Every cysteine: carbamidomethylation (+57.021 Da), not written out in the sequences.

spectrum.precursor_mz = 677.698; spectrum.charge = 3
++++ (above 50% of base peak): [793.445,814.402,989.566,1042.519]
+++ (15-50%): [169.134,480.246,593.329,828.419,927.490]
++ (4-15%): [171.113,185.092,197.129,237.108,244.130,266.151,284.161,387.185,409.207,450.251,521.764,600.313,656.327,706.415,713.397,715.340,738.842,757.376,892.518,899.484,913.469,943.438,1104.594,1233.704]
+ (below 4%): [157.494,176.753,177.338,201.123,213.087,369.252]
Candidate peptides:
- VDVRDATGIDPVSLIAFDK (0.99)
Matched intensity: 84% | Bonds covered: 11 of 18 | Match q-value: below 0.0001 | Protein: Large ribosomal subunit protein uL4 (rplD, P60726) | Residues: 167-185 | Organism: Salmonella typhimurium | Order taken from the database: V1-A6, F17-K19
Peaks accounted for: 409.21 y3, 480.25 y4, 593.33 y5, 706.42 y6, 793.45 y7, 892.52 y8, 989.57 y9, 1104.59 y10, 656.33 b6, 757.38 b7, 814.40 b8, 927.49 b9, 1042.52 b10, 521.76 b10++, 244.13 y2-H2O, 169.13 internal-PV-CO, 171.11 internal-GI, 185.09 internal-DP-CO, 197.13 internal-PV, 201.12 internal-SL, 213.09 internal-DP, 266.15 internal-PVS-H2O, 284.16 internal-PVS, 387.19 internal-TGID

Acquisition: The sample was obtained from Salmonella enterica subsp. enterica serovar Typhimurium str. 14028S. The study examines how Salmonella Typhimurium adapts its proteome to growth outside the host, combining nutrient-rich (LB) or minimal (PCN) medium with growth temperatures from 8 °C to 37 °C. Whole-cell lysates of wild-type cultures at late-log phase were analysed by label-free quantification, with three biological replicates per condition. Each lower temperature was compared with 37 °C in the same medium. Recorded for this sample: strain: 14028s (NCTC 12023); genotype: wild type; material: whole cell lysate; treatment: growth temperature 20 °C; medium: LB medium. The digesting enzyme was trypsin. Acquisition was done on Q Exactive.